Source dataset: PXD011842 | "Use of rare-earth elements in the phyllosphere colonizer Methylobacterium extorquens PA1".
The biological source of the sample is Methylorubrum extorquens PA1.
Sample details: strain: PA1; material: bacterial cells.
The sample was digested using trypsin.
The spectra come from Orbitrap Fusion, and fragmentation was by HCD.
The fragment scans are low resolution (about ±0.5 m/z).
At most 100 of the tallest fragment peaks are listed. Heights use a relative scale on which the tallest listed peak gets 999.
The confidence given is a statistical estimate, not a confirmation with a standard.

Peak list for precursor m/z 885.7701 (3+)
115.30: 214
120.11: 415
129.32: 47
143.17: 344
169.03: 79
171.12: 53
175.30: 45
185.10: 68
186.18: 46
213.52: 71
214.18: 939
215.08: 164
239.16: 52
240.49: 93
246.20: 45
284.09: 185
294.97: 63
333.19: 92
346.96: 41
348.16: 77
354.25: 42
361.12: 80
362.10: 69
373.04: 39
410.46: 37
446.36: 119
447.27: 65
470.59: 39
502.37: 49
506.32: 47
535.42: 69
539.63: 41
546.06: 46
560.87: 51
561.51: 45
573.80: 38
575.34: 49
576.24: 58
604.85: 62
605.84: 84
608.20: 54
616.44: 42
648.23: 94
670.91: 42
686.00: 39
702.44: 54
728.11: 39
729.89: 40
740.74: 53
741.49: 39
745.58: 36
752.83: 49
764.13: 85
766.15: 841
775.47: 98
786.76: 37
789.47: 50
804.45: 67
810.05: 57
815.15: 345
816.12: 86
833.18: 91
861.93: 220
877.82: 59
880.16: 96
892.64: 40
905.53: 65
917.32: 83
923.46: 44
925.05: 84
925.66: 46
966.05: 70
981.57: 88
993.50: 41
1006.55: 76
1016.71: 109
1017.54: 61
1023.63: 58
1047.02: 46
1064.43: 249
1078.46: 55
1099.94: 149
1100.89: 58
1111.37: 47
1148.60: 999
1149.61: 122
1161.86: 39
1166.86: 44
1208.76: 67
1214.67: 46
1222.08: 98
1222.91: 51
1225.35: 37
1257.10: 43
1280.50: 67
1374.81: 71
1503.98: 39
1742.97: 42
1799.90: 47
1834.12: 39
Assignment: (+43.01)-VAFPADYQAEQLAGKDAEFDVTVK - probable
Theoretical neutral mass: 2654.2864 Da
Precursor error: +0.8 ppm
Backbone bonds with an ion: 11 of 23
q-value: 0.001
Protein match: Trigger factor (tig, A9W5F4)
Protein positions: 227-250
Species: Methylorubrum extorquens
Neutral mass: 2654.288 Da
Peak assignments: b2 at 214.18; y21 3+ at 766.15; immonium F at 120.11; y22 3+ at 815.15; b1 at 143.17; y19 2+ at 1064.43; y20 2+ at 1099.94; y4 at 446.36; y22 2+ at 1222.08; prec-H2O 3+ at 880.16; a3 at 333.19; y17 2+ at 925.05; b8-H2O at 917.32; b3 at 361.12; y13-H2O at 1374.81; y11 at 1208.76; y9 at 1023.63; b7-H2O at 789.47; y2 at 246.20; y5 at 561.51; y23 2+ at 1257.10